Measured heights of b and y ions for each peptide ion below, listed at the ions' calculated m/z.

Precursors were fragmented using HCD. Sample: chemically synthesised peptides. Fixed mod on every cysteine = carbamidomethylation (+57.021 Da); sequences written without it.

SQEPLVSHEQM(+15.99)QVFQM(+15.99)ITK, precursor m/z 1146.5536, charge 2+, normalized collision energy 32
216.098: 100% <b2>
248.160: 63% <y2>
345.140: 77% <b3>
361.245: 19% <y3>
508.280: 60% <y4>
555.277: 64% <b5>
636.339: 26% <y5>
654.346: 49% <b6>
705.820: 17% <b12(2+)>
783.407: 55% <y6>
974.487: 84% <y16(2+)>
1007.479: 26% <b9>
1135.538: 19% <b10>
1410.632: 21% <b12>
1509.700: 29% <b13>

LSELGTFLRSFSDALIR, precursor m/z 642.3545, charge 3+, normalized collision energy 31
175.119: 9% <y1>
201.123: 24% <b2>
330.166: 13% <b3>
472.324: 10% <y4>
589.338: 6% <y10(2+)>
662.872: 7% <y11(2+)>
713.396: 11% <y12(2+)>
741.907: 100% <y13(2+)>
798.449: 41% <y14(2+)>
862.970: 49% <y15(2+)>
906.486: 67% <y16(2+)>

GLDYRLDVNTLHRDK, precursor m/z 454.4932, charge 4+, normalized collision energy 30
147.113: 9% <y1>
171.113: 14% <b2>
262.140: 1% <y2>
278.154: 6% <y4(2+)>
286.140: 2% <b3>
334.696: 4% <y5(2+)>
385.219: 6% <y6(2+)>
418.241: 6% <y3>
442.241: 4% <y7(2+)>
456.257: 2% <y11(3+)>
491.775: 9% <y8(2+)>
510.611: 43% <y12(3+)>
523.767: 1% <b9(2+)>
548.953: 100% <y13(3+)>
549.289: 87% <y9(2+)>
555.300: 35% <y4>
586.648: 1% <y14(3+)>
605.831: 2% <y10(2+)>
668.384: 9% <y5>
769.432: 5% <y6>
883.474: 2% <y7>

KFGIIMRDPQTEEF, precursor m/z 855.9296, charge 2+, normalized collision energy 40
166.086: 100% <y1>
276.171: 36% <b2>
295.129: 8% <y2>
333.192: 28% <b3>
446.276: 30% <b4>
481.268: 14% <b8(2+)>
559.360: 14% <b5>
593.824: 10% <b10(2+)>
644.348: 6% <b11(2+)>
690.401: 13% <b6>
750.330: 13% <y6>
773.390: 6% <b13(2+)>
846.502: 18% <b7>
961.529: 63% <b8>
1021.458: 14% <y8>
1152.499: 35% <y9>
1186.640: 6% <b10>
1265.583: 40% <y10>
1435.689: 40% <y12>
1582.757: 8% <y13>

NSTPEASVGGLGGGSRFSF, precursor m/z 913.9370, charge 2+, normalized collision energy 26
202.082: 16% <b2>
253.118: 1% <y2>
303.130: 8% <b3>
400.183: 2% <b4>
400.187: 2% <y3>
529.225: 2% <b5>
556.288: 2% <y4>
600.262: 3% <b6>
614.309: 1% <y13(2+)>
643.320: 2% <y5>
649.828: 1% <y14(2+)>
687.294: 2% <b7>
700.341: 4% <y6>
714.347: 1% <b16(2+)>
714.349: 1% <y15(2+)>
757.363: 7% <y7>
762.876: 100% <y16(2+)>
786.363: 3% <b8>
787.882: 2% <b17(2+)>
813.400: 20% <y17(2+)>
814.384: 23% <y8>
831.398: 2% <b18(2+)>
843.384: 1% <b9>
856.916: 1% <y18(2+)>
900.406: 1% <b10>
927.468: 5% <y9>
984.490: 11% <y10>
1013.490: 2% <b11>
1041.511: 45% <y11>
1070.511: 1% <b12>
1127.533: 1% <b13>
1140.580: 12% <y12>
1184.554: 1% <b14>
1227.612: 20% <y13>
1271.586: 1% <b15>
1298.649: 12% <y14>
1427.687: 4% <b16>
1427.691: 4% <y15>
1524.744: 45% <y16>
1625.792: 1% <y17>

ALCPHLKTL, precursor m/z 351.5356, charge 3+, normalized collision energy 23
132.102: 100% <y1>
185.128: 6% <b2>
233.150: 11% <y2>
306.197: 25% <y5(2+)>
354.724: 20% <y6(2+)>
361.245: 6% <y3>
434.739: 62% <y7(2+)>
474.329: 5% <y4>
491.281: 48% <y8(2+)>
611.388: 10% <y5>
708.440: 33% <y6>

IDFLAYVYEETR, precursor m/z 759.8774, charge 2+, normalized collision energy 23
175.119: 3% <y1>
229.118: 19% <b2>
276.167: 9% <y2>
376.187: 76% <b3>
405.209: 8% <y3>
480.227: 1% <y7(2+)>
489.271: 23% <b4>
515.746: 1% <y8(2+)>
534.252: 18% <y4>
560.308: 32% <b5>
572.288: 2% <y9(2+)>
645.822: 16% <y10(2+)>
697.315: 67% <y5>
703.335: 1% <y11(2+)>
723.371: 19% <b6>
796.384: 55% <y6>
822.440: 15% <b7>
959.447: 100% <y7>
985.503: 3% <b8>
1030.484: 84% <y8>
1114.546: 2% <b9>
1143.568: 19% <y9>
1243.588: 1% <b10>
1290.636: 9% <y10>
1344.636: 1% <b11>
1405.663: 5% <y11>

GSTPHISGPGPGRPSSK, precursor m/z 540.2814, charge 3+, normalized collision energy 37
145.061: 24% <b2>
147.113: 50% <y1>
234.145: 15% <y2>
364.706: 50% <y7(2+)>
418.230: 20% <y4>
441.743: 64% <y9(2+)>
470.254: 34% <y10(2+)>
480.220: 23% <b5>
513.770: 51% <y11(2+)>
570.312: 51% <y12(2+)>
593.304: 20% <b6>
631.352: 24% <y6>
638.841: 58% <y13(2+)>
680.336: 9% <b7>
687.368: 53% <y14(2+)>
728.405: 100% <y7>
737.358: 33% <b8>
785.426: 69% <y8>
882.479: 30% <y9>
891.432: 11% <b10>
939.501: 27% <y10>
1026.533: 68% <y11>
1139.617: 29% <y12>

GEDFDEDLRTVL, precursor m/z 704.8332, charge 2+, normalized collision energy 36
132.102: 9% <y1>
187.071: 71% <b2>
231.170: 4% <y2>
302.098: 65% <b3>
332.218: 1% <y3>
449.167: 1% <b4>
488.319: 33% <y4>
564.194: 2% <b5>
601.403: 100% <y5>
716.430: 37% <y6>
808.263: 1% <b7>
845.473: 47% <y7>
960.500: 84% <y8>
1077.448: 8% <b9>
1107.568: 32% <y9>
1178.496: 6% <b10>
1222.595: 30% <y10>
1277.564: 2% <b11>

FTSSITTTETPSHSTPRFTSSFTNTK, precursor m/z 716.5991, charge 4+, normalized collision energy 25
147.113: 4% <y1>
249.123: 41% <b2>
423.187: 4% <b4>
429.223: 3% <y11(3+)>
536.271: 3% <b5>
598.964: 5% <y16(3+)>
632.646: 8% <y17(3+)>
637.319: 4% <b6>
675.661: 6% <y18(3+)>
693.854: 5% <y12(2+)>
709.343: 14% <y19(3+)>
737.370: 11% <y13(2+)>
743.026: 22% <y20(3+)>
776.708: 66% <y21(3+)>
814.403: 16% <y22(3+)>
843.414: 21% <y23(3+)>
872.424: 74% <y24(3+)>
872.745: 100% <b24(3+)>
897.942: 33% <y16(2+)>
906.107: 10% <y25(3+)>
906.428: 24% <b25(3+)>
948.466: 18% <y17(2+)>
968.457: 5% <b9>
1012.987: 12% <y18(2+)>
1063.511: 20% <y19(2+)>
1114.035: 10% <y20(2+)>
1164.559: 9% <y21(2+)>

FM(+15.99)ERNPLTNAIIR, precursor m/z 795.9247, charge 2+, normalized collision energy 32
175.119: 80% <y1>
288.203: 23% <y2>
560.266: 8% <b9(2+)>
584.352: 62% <y10(2+)>
595.785: 24% <b10(2+)>
648.873: 11% <y11(2+)>
687.415: 9% <y6>
694.298: 9% <b5>
897.552: 100% <y8>
1011.595: 56% <y9>
1190.562: 9% <b10>
1303.646: 9% <b11>

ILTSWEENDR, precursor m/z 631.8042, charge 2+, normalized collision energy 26
175.119: 6% <y1>
227.175: 41% <b2>
290.146: 3% <y2>
328.223: 10% <b3>
404.189: 3% <y3>
424.680: 9% <y6(2+)>
518.720: 16% <y8(2+)>
533.231: 9% <y4>
575.262: 4% <y9(2+)>
662.274: 25% <y5>
848.353: 30% <y6>
935.385: 37% <y7>
1036.433: 100% <y8>
1149.517: 11% <y9>

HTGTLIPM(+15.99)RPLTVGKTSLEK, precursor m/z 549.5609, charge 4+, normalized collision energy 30
147.113: 17% <y1>
239.114: 22% <b2>
276.155: 4% <y2>
289.163: 1% <y5(2+)>
312.179: 2% <b6(2+)>
353.211: 3% <y6(2+)>
381.721: 8% <y7(2+)>
389.239: 2% <y3>
397.183: 11% <b4>
431.256: 4% <y8(2+)>
476.271: 7% <y4>
481.779: 1% <y9(2+)>
510.267: 79% <b5>
512.274: 5% <b9(2+)>
524.964: 33% <y14(3+)>
540.308: 2% <b15(3+)>
562.659: 4% <y15(3+)>
577.319: 21% <y5>
617.342: 4% <b11(2+)>
623.351: 14% <b6>
653.043: 5% <y18(3+)>
667.866: 12% <b12(2+)>
683.710: 8% <b19(3+)>
686.726: 2% <y19(3+)>
705.414: 5% <y6>
717.400: 5% <b13(2+)>
745.911: 7% <b14(2+)>
762.436: 15% <y7>
786.943: 100% <y14(2+)>
809.958: 3% <b15(2+)>
843.485: 4% <y15(2+)>
861.504: 3% <y8>